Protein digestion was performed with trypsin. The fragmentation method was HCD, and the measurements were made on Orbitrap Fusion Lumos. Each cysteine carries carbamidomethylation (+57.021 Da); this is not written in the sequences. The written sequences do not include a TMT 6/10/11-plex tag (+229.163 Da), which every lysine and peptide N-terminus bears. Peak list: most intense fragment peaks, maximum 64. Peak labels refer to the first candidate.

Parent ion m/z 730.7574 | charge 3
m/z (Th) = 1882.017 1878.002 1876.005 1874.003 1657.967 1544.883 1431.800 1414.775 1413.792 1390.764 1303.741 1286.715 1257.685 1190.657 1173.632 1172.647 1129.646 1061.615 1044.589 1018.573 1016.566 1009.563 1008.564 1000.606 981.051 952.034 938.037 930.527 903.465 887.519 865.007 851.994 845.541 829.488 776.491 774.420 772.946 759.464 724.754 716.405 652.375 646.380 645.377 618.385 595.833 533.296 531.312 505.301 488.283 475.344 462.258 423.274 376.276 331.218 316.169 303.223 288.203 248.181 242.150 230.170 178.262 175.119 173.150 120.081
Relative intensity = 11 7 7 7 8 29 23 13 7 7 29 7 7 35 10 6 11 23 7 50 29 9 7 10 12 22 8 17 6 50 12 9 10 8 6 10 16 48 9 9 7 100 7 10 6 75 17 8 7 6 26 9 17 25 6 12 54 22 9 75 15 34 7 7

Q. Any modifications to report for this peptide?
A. No, none to report.

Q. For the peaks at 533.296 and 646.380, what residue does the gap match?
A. The two peaks differ by 113.084; this matches leucine or isoleucine (L/I), residue mass 113.084.

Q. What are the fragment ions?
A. 646.380 b4 | 230.170 tag ion | 533.296 b3 | 288.203 y2 | 887.519 b6 | 759.464 b5 | 1190.657 y8 | 175.119 y1 | 1544.883 y11 | 1303.741 y9 | 462.258 b2 | 331.218 b1 | 1061.615 y7 | 1431.800 y10 | 952.034 b13^2+ | 531.312 y7^2+ | 930.527 y14^2+ | 772.946 y11^2+ | 1414.775 y10-NH3 | 865.007 y13^2+ | 303.223 a1 | 1129.646 b8 | 1173.632 y8-NH3 | 1000.606 b7 | 618.385 a4 | 845.541 y5 | 716.405 y10^2+ | 423.274 y5^2+ | 242.150 LQ internal | 851.994 b11^2+ | 724.754 p-H2O^3+ | 505.301 a3 | 829.488 y12^2+ | 1657.967 y12 | 645.377 SEKA internal | 1286.715 y9-NH3 | 488.283 y4 | 652.375 y9^2+ | 1044.589 y7-NH3 | 1413.792 y10-H2O | 316.169 MAI internal | 1172.647 y8-H2O | 595.833 y8^2+

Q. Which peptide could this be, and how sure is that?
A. TMAILQIESEKAELR
Confidence in the match: very high, 99%

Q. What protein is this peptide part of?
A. NADH dehydrogenase [ubiquinone] 1 beta subcomplex subunit 5, mitochondrial (Ndufb5, G3I1D5), residues 136 to 150 (not unique: other genes encoding it, 1).

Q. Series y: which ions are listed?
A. y1, y2, y4, y5, y7, y8, y9, y10, y11, y12, y13 and y14.

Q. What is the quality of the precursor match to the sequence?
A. We calculate m/z 730.7571, so the error is +0.4 ppm.

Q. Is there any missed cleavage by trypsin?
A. 1 missed: after K11.